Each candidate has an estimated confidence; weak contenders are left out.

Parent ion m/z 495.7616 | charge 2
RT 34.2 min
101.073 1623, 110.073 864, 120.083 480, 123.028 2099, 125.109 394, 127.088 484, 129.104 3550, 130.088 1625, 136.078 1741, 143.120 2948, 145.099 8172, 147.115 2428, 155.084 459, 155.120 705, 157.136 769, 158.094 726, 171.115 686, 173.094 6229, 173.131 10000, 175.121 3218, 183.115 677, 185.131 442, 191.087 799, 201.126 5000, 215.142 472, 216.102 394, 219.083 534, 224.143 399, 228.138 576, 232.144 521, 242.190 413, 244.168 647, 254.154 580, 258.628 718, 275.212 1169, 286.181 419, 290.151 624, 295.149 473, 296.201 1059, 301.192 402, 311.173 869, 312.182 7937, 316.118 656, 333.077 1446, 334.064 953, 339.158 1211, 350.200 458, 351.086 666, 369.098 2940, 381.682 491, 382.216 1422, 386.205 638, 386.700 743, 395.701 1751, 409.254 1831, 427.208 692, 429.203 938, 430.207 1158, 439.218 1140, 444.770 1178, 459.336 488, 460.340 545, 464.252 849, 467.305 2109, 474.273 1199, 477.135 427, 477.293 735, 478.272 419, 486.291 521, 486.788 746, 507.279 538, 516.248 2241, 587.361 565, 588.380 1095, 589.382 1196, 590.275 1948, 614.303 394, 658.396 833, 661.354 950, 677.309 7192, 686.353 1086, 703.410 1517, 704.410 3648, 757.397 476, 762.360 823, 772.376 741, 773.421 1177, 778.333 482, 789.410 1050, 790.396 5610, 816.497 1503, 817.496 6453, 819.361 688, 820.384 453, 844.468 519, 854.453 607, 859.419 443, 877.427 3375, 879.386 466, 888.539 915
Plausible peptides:
  LSLSYDHR	99%
PTMs: none; Molecular formula: C43H67N13O14; Mass error: +15.7 ppm; Explained intensity: 37%; Observed mass: 989.509 Da; Residues whose order the peaks leave open: none
Identified fragments: [(175.12, "y(1)"), (312.18, "y(2)"), (427.21, "y(3)"), (590.28, "y(4)"), (677.31, "y(5)"), (339.16, "y(5)++"), (790.40, "y(6)"), (395.70, "y(6)++"), (877.43, "y(7)"), (439.22, "y(7)++"), (201.13, "b(2)"), (158.09, "y(1)-NH3"), (772.38, "y(6)-H2O"), (386.70, "y(6)-H2O++"), (859.42, "y(7)-H2O"), (183.12, "b(2)-H2O"), (296.20, "b(3)-H2O"), (173.13, "a(2)"), (110.07, "Imm-H"), (136.08, "Imm-Y")]
Another precursor seems to contribute: TALDEALKK/2 at m/z 494.79, with y(1) 147.12, b(2) 173.09, y(2) 275.21, b(3) 286.18, y(4) 459.34, y(5) 588.38, y(6) 703.41, y(7) 816.50

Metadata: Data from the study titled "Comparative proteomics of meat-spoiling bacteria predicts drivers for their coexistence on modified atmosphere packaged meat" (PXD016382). Conditions of this sample: material: bacterial cells; medium: meat simulation medium; time: exponential growth phase. Cleaved with trypsin. Acquired on Q Exactive HF-X with HCD.